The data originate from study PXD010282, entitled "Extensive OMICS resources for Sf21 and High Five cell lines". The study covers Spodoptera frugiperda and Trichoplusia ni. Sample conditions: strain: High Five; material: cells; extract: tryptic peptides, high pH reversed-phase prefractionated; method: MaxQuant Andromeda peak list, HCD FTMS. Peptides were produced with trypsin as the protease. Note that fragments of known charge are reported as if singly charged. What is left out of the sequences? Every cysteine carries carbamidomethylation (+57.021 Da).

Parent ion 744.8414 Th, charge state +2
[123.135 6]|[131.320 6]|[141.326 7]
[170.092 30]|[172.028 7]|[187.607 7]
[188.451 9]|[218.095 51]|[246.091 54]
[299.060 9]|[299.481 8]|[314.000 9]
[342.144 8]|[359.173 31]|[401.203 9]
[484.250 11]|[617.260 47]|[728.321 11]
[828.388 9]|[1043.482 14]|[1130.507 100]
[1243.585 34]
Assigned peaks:
  484.250 y4
  828.388 y7 +SQE
  1043.482 y9 +TN
  1130.507 y10 +S
  1243.585 y11 +L
  246.091 b2 +NM
  359.173 b3 +L
  342.144 b3-NH3
  218.095 a2
Match: NMLSTNSQEAHEK (prob. 0.90)
Mods: none; Share of listed intensity explained: 66%; Cleavages seen: 5 of 12; Organism: Trichoplusia ni; Order taken from the database: N1-M2, T5-N6, S7-E9, A10-K13